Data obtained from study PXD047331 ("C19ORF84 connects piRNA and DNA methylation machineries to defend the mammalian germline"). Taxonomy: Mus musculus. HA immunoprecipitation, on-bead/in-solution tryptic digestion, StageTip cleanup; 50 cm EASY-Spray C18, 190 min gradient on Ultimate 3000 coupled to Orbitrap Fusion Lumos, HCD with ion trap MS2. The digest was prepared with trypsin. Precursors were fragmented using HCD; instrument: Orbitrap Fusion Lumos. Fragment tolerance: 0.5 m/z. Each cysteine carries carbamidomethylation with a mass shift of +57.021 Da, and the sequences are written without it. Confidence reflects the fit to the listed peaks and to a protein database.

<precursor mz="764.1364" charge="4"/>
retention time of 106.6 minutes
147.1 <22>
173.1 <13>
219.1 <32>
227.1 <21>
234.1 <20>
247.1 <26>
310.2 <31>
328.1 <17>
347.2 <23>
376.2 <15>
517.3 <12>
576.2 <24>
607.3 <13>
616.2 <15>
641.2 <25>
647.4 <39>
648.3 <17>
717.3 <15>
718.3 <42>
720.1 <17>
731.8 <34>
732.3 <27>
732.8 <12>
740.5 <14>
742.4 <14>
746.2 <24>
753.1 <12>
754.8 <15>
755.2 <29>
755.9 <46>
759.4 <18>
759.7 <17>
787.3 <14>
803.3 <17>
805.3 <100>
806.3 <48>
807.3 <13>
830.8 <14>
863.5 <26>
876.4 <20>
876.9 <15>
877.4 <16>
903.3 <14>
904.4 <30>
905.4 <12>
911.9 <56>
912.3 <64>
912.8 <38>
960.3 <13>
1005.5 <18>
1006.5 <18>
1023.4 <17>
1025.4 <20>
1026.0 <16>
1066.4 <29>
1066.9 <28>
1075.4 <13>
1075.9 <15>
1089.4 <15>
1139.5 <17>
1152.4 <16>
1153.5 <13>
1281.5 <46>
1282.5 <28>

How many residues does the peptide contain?
29 amino acid residues.

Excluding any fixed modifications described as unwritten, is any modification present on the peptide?
No, nothing to report.

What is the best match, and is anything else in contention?
1. PTQSNIGIQTVDHSLCAPETVSAATQTVK (99%)

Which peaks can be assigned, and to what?
y1 at 147.1; b3-17 at 310.2; y3 at 347.2; y5 at 576.2; b6 at 641.2; y6 at 647.4; y6 M+1 at 648.3; y7 at 718.3; y14^2 at 731.8; precursor-18^4 at 759.7; b15-18^2 or y8-18 at 787.3; y8 at 805.3; y8 M+1 at 806.3; b16^2 at 876.4; y9 at 904.4; y9 M+1 at 905.4; b17^2 at 912.3; b18^2 at 960.3; y10 at 1005.5; b10-17 at 1023.4; b19^2 at 1025.4; b20-18^2 at 1066.4; b20^2 at 1075.4; b11 at 1139.5; b25-18^2 or b25-17^2 at 1281.5

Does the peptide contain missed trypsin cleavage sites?
Missed cleavages: none.

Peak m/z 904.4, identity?
Identity of m/z 904.4: y9 - the last 9 residues (VSAATQTVK), charge 1+.